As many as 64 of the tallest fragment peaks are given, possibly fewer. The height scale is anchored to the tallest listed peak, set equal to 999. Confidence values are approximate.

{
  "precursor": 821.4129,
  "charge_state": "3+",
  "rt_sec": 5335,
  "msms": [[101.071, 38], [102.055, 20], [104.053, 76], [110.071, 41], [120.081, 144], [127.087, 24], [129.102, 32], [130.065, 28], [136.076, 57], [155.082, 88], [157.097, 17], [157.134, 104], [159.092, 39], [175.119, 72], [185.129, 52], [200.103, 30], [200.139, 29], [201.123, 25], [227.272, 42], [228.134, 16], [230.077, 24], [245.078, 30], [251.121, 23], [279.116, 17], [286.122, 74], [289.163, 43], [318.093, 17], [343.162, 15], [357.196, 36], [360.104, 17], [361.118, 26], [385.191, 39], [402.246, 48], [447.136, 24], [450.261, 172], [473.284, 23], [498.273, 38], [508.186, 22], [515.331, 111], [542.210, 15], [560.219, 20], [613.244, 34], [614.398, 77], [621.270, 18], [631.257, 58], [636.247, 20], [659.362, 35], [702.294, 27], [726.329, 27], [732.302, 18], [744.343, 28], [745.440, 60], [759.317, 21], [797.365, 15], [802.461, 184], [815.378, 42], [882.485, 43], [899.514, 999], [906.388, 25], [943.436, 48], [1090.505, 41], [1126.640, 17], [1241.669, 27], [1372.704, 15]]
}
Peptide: ALSDDELAQFMDNIPGMVLINR, 0.90
Mods: none
Precursor mass error: +7.6 ppm
Cleavages seen: 16 of 21
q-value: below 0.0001
Measured neutral mass: 2461.217 Da
Residues whose order the peaks leave open: A1-L2, S3-E6, N13-I14
Marked peaks: immonium Q at 101.071, immonium E at 102.055, immonium M at 104.053, immonium F at 120.081, int PG-CO at 127.087, int PG at 155.082, a2 at 157.134, y1 at 175.119, b2 at 185.129, int AQ at 200.103, int NI-CO at 200.139, int LS at 201.123, int NI at 228.134, int DN at 230.077, int DE at 245.078, int FM-CO at 251.121, int FM at 279.116, int PGM at 286.122, y2 at 289.163, int SDD at 318.093, int DNI at 343.162, int DDE at 360.104, int MDN at 361.118, int PGMV at 385.191, y3 at 402.246, int SDDE at 447.136, y8²⁺ at 450.261, int PGMVL at 498.273, int FMDN at 508.186, y4 at 515.331, b6-H2O at 613.244, y5 at 614.398, b6 at 631.257, b7-H2O at 726.329, b7 at 744.343, y6 at 745.440, b8-H2O at 797.365, y7 at 802.461, b8 at 815.378, y8-NH3 at 882.485, y8 at 899.514, b9 at 943.436, b10 at 1090.505, y10 at 1126.640, y11 at 1241.669, y12 at 1372.704

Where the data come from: Peptides were generated by digestion with trypsin. Tandem mass spectra were obtained by HCD.